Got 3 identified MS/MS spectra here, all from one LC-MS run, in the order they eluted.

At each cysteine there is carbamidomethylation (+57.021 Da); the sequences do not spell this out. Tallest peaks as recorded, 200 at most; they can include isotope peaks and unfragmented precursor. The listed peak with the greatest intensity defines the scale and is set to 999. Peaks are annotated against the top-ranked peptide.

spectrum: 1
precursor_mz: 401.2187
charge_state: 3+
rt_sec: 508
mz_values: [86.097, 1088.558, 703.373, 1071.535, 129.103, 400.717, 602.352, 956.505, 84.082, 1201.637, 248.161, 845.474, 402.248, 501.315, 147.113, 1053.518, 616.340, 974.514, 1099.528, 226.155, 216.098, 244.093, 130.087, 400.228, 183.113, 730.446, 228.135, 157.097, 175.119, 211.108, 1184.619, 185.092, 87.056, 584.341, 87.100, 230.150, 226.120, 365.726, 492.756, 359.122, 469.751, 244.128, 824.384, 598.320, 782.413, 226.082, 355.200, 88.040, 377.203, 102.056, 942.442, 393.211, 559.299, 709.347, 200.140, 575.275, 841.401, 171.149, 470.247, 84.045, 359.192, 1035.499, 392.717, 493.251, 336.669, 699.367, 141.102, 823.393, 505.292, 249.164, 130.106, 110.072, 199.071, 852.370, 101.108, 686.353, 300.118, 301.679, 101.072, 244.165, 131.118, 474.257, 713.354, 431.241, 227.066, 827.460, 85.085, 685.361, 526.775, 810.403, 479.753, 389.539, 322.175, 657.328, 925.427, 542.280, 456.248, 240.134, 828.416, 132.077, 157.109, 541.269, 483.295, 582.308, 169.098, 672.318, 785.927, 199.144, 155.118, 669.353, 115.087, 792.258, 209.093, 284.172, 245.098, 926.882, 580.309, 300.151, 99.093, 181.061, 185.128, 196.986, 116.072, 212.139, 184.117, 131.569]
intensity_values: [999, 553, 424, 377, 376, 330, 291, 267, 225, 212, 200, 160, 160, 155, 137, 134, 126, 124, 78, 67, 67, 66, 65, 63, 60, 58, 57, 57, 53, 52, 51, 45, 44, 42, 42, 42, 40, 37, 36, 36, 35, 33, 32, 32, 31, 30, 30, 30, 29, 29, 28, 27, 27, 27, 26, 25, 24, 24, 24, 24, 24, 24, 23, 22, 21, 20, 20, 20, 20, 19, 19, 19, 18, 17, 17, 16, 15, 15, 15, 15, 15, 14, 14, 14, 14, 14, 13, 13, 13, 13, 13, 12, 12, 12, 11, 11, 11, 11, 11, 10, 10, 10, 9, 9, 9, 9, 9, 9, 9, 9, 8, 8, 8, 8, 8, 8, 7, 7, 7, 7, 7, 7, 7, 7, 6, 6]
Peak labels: 147.113: y1; 248.161: y2; 377.203: y3; 602.352: y5; 301.679: y5++; 730.446: y6; 365.726: y6++; 845.474: y7; 974.514: y8; 1088.558: y9; 228.135: b2; 129.103: y1-H2O; 130.087: y1-NH3; 230.150: y2-H2O; 116.072: y2-NH3++; 359.192: y3-H2O; 584.341: y5-H2O; 827.460: y7-H2O; 956.505: y8-H2O; 1071.535: y9-NH3; 211.108: b2-NH3; 200.140: a2; 1201.637: precursor; 216.098: int NE-CO; 226.082: int NE-H2O; 226.155: int KP; 244.093: int NE; 244.128: int DK; 355.200: int PKE; 359.122: int NED; 456.248: int PKET; 483.295: int KPKE; 84.045: imm(E-H2O); 84.082: imm(K-NH3); 86.097: imm(L/I); 87.056: imm(N); 88.040: imm(D); 101.108: imm(K); 102.056: imm(E); 85.085: imm(K-NH3) iso1; 87.100: imm(L/I) iso1; 130.106: y1-H2O iso1; 245.098: int NE iso1; 249.164: y2 iso1
Candidates:
#1 LNEDKPKETK	0.99
Mass error: -0.6 ppm
Intensity explained: 64%
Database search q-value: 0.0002

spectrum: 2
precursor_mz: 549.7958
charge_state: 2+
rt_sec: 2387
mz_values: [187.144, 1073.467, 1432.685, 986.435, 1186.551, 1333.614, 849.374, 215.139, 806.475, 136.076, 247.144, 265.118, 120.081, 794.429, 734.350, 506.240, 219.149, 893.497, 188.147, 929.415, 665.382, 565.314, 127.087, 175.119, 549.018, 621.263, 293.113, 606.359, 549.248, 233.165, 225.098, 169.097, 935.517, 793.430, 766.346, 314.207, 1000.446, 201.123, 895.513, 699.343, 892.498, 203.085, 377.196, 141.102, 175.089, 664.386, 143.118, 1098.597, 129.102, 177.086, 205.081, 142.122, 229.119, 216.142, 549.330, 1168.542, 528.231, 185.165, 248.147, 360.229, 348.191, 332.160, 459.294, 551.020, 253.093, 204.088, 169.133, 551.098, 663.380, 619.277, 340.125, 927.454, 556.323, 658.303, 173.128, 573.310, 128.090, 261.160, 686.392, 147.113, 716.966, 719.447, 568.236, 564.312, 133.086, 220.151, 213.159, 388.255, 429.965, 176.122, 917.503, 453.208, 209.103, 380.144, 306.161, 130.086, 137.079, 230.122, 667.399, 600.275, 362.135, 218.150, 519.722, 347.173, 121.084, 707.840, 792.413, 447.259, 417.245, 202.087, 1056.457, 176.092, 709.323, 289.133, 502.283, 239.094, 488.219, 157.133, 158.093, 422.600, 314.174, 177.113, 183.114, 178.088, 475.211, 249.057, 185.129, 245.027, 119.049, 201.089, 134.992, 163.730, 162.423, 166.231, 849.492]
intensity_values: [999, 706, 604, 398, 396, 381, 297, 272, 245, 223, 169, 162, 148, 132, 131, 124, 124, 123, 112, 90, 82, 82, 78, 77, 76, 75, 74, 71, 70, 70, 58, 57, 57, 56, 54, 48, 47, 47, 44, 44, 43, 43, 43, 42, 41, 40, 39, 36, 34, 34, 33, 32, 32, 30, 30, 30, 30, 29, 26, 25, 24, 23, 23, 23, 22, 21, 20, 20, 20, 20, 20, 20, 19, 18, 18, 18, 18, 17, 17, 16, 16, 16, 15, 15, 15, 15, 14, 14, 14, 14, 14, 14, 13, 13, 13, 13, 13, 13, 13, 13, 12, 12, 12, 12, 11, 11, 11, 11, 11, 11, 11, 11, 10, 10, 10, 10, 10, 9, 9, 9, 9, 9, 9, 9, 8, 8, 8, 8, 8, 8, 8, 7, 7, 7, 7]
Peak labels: 147.113: y1; 388.255: y3; 459.294: y4; 606.359: y5; 719.447: y6; 360.229: y6++; 806.475: y7; 935.517: y8; 293.113: b2; 380.144: b3; 129.102: y1-H2O; 130.086: y1-NH3; 917.503: y8-H2O; 362.135: b3-H2O; 265.118: a2; 120.081: imm(F); 136.076: imm(Y); 121.084: imm(F) iso1; 137.079: imm(Y) iso1
Candidates:
#1 YESLFAQLK	0.90
Mass error: +1.2 ppm
Intensity explained: 13%
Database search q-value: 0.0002

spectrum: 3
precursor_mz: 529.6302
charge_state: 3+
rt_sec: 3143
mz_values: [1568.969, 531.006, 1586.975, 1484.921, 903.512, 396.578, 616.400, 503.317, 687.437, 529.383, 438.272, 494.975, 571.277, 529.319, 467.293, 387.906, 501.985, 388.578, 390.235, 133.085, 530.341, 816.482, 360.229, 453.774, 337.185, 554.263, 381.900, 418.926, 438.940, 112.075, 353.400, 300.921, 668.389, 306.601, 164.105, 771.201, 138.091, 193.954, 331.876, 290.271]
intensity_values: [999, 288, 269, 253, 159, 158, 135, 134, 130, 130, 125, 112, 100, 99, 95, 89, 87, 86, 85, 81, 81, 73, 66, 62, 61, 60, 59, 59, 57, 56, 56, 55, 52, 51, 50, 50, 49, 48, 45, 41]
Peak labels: 390.235: y4; 503.317: y5; 616.400: y6; 687.437: y7; 816.482: y8; 903.512: y9; 571.277: b6
Candidates:
#1 SQGLNALSEAIIAATK	0.90
Mass error: +0.8 ppm
Intensity explained: 17%
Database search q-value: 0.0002

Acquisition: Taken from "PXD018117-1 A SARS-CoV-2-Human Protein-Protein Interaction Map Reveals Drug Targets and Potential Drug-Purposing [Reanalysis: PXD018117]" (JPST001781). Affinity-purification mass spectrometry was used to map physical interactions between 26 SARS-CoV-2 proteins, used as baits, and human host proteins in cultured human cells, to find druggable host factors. The digestion used trypsin. Data acquired on Q Exactive Plus.